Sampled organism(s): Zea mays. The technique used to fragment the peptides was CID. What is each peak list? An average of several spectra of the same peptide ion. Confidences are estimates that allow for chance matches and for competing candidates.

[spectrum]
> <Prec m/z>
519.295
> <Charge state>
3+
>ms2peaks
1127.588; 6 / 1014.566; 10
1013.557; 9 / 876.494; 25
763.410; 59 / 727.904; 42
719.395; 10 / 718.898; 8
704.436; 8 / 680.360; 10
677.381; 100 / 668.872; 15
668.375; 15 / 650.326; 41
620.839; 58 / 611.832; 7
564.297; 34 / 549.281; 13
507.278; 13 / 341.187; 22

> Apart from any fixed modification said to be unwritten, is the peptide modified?
Negative.

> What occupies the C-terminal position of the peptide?
Lysine, symbol K.

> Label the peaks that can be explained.
341.187 -> y(3), 507.278 -> y(9) 2+, 549.281 -> y(5), 564.297 -> y(10) 2+, 611.832 -> y(11)-H2O 2+, 620.839 -> y(11) 2+, 650.326 -> y(6), 668.872 -> y(12)-NH3 2+, 677.381 -> y(12) 2+, 680.360 -> b(6), 718.898 -> y(13)-H2O 2+, 719.395 -> y(13)-NH3 2+, 727.904 -> y(13) 2+, 763.410 -> y(7), 876.494 -> y(8), 1013.557 -> y(9), 1014.566 -> y(9) 13C, 1127.588 -> y(10)

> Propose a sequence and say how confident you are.
TTLLNHILTAHHGK
Probability: 0.99

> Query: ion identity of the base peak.
m/z 677.381 represents y(12) 2+, namely the last 12 residues (LLNHILTAHHGK), charge 2+.

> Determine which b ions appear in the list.
b6.

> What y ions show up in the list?
y3, y5, y6, y7, y8, y9, y10, y11, y12 and y13.

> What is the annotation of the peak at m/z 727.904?
That's y(13) 2+ at m/z 727.904, in other words the last 13 residues (TLLNHILTAHHGK), charge 2+.